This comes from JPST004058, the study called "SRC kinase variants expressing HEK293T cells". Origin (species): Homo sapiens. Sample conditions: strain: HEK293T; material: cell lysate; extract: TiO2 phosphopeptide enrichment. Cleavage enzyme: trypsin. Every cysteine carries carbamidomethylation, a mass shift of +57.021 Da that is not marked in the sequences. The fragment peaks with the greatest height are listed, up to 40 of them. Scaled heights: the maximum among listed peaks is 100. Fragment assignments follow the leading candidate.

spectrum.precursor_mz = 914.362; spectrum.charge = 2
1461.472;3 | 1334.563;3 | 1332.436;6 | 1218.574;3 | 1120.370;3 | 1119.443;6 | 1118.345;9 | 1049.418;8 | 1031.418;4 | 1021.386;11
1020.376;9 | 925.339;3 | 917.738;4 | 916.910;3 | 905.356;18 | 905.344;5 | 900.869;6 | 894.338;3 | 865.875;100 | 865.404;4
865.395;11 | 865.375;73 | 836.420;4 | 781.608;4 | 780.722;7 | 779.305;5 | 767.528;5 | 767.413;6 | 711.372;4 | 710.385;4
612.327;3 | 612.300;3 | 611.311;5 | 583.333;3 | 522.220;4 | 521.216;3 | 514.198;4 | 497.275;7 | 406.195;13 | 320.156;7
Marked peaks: 779.305: y(5) | 894.338: y(6) | 1049.418: b(9) | 1031.418: b(9)-H2O | 905.356: prec-H2O^2
Ranking:
#1 ACVRTECGDCHFCR, probability 60%
#2 something else, probability 40%